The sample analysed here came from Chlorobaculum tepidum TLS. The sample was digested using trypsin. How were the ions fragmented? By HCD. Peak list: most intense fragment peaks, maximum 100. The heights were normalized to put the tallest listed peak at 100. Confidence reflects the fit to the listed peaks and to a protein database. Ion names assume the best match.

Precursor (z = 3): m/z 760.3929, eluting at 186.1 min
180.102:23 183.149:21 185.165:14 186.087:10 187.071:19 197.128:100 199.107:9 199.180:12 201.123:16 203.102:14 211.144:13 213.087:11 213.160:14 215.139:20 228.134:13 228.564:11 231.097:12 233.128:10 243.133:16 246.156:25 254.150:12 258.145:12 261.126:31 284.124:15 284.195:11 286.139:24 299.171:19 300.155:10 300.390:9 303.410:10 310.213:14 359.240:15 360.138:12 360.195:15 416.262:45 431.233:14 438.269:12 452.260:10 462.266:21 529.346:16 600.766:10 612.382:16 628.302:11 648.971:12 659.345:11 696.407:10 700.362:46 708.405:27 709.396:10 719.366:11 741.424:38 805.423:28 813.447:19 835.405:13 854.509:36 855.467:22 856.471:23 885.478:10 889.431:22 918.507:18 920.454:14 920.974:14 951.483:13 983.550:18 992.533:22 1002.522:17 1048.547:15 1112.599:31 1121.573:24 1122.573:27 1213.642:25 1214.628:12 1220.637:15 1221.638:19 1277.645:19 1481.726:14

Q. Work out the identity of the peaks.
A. b2-CH4SO = 197.128, y2 = 246.156, b2 = 261.126, internal VAL = 284.195, internal ALD = 300.155, y3 = 359.240, internal TEE = 360.138, b3 = 360.195, y4 = 416.262, b4 = 431.233, y5 = 529.346, y6-CH4SO = 612.382, b6 = 659.345, y7-CH4SO = 741.424, y7 = 805.423, y8-CH4SO = 854.509, b8 = 889.431, y8 = 918.507, y17-H2O²⁺ = 951.483, y9-CH4SO = 983.550, b9 = 1002.522, y10-CH4SO = 1112.599, y11-CH4SO = 1213.642, y11 = 1277.645

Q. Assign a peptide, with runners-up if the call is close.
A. IM[+15.9949]VALDTEITEELEM[+15.9949]LGLAR
Certainty: fairly high